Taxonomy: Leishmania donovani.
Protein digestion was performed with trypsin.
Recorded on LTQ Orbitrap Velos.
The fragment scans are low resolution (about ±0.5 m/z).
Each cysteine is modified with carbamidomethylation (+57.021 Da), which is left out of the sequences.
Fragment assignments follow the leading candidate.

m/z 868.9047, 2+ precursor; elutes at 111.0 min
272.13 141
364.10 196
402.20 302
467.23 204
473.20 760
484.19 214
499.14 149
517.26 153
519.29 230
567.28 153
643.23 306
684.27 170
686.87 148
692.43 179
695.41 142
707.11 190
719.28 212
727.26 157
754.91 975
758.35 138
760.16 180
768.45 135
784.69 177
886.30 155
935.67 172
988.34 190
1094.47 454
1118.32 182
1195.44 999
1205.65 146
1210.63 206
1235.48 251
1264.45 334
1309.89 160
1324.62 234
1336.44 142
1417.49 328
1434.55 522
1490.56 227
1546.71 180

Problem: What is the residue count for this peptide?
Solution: 15 residues.

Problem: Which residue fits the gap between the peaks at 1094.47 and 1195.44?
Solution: The two peaks differ by 100.97; this matches threonine (T), residue mass 101.05.

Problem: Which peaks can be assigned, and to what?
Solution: y3 +VQR (402.20) | y4 +A (473.20) | y9 (1094.47) | y10 +T (1195.44) | y11 +E (1324.62) | y13^2 +PS (754.91) | b6 (643.23) | b9 +CAN (988.34) | b11 +FE (1264.45) | b13 +AV (1434.55) | y13-18 (1490.56) | b10-17 (1118.32) | b13-17 (1417.49)

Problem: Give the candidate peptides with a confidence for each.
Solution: DLPSETCANFEAVQR
How sure: 99%

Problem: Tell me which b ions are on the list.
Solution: b6, b9, b11 and b13.